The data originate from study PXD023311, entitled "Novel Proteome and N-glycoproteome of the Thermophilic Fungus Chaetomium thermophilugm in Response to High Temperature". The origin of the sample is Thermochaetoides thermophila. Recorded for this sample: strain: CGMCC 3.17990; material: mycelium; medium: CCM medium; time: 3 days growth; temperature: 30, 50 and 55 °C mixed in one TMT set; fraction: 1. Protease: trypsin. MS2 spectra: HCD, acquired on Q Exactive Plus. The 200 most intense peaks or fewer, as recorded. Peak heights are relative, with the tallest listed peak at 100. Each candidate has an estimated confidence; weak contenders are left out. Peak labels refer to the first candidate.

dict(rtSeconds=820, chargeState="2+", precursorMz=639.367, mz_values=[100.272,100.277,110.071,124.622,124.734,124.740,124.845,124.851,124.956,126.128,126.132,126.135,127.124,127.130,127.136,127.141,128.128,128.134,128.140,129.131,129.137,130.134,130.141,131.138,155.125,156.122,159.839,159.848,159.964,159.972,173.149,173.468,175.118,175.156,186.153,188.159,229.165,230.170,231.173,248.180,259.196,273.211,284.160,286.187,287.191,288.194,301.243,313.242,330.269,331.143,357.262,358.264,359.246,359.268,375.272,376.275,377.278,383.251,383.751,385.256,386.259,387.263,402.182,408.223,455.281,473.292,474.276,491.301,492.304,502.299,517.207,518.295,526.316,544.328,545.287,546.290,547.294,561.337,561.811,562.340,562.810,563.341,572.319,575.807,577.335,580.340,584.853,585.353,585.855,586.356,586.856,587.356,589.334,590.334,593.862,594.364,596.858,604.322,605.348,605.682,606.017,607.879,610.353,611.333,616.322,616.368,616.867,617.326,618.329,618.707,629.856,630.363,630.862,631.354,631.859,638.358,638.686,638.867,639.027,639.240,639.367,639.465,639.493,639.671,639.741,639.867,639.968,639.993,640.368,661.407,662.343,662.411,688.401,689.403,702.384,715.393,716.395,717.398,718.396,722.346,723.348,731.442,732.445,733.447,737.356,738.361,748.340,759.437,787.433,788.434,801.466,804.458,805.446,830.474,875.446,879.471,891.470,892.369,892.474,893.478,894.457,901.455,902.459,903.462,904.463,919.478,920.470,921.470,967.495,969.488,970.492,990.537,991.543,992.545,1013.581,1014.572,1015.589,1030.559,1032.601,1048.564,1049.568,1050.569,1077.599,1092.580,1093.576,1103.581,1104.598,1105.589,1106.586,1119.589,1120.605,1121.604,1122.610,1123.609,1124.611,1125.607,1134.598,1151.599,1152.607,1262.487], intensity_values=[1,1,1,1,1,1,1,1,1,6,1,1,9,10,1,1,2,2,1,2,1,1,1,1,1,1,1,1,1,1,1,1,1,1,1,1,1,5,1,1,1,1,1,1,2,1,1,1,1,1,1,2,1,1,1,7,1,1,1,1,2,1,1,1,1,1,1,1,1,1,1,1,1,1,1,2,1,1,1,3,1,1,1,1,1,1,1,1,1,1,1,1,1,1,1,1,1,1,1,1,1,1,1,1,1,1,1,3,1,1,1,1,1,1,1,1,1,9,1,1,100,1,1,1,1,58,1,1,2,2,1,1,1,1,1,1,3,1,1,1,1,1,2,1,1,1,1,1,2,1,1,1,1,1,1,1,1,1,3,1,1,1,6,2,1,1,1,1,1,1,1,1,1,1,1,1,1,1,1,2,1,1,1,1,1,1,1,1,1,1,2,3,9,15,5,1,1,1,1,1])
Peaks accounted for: 639.367 is parent²⁺, 127.130 is reporter ion, 127.124 is reporter ion, 376.275 is y1, 902.459 is b7, 126.128 is reporter ion, 230.170 is tag ion, 716.395 is b5, 892.474 is y6, 562.340 is y3, 617.326 is b4, 903.462 is b7 M+1, 128.134 is reporter ion, 128.128 is reporter ion, 386.259 is b2, 546.290 is b3, 129.131 is reporter ion, 787.433 is b6, 661.407 is y4, 732.445 is y5, 287.191 is b1, 358.264 is a2, 491.301 is y2, 893.478 is y6 M+1, 688.401 is a5, 630.363 is parent-H2O²⁺, 991.543 is y7, 377.278 is y1 M+1, 717.398 is b5 M+1, 129.137 is reporter ion, 630.862 is parent-H2O²⁺ M+1, 589.334 is a4, 618.329 is b4 M+1, 788.434 is b6 M+1, 518.295 is a3, 563.341 is y3 M+1, 131.138 is reporter ion, 130.141 is reporter ion, 733.447 is y5 M+1, 992.545 is y7 M+1, 547.294 is b3 M+1, 662.411 is y4 M+1, 387.263 is b2 M+1, 259.196 is a1, 231.173 is tag ion M+1, 492.304 is y2 M+1, 127.136 is reporter ion, 590.334 is a4 M+1, 875.446 is y6-NH3, 689.403 is a5 M+1, 331.143 is internal VC(cam)A, 359.268 is a2 M+1, 288.194 is b1 M+1, 130.134 is reporter ion, 904.463 is b7 M+2, 474.276 is y2-NH3, 126.132 is reporter ion, 759.437 is a6, 473.292 is y2-H2O, 126.135 is reporter ion, 128.140 is reporter ion, 718.396 is b5 M+2, 544.328 is y3-H2O, 402.182 is internal C(cam)AVA, 359.246 is y1-NH3
Possible peptides:
1. (tmt)-GVC(cam)AVADK(tmt)	99%
Modified residues: a TMT 6/10/11-plex tag on the N-terminus, carbamidomethylation on C3 and a TMT 6/10/11-plex tag on K8
Theoretical neutral mass: 1276.7215 Da
Bond coverage: 7 of 7
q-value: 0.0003
Protein's organism: Chaetomium thermophilum
Observed mass: 1276.719 Da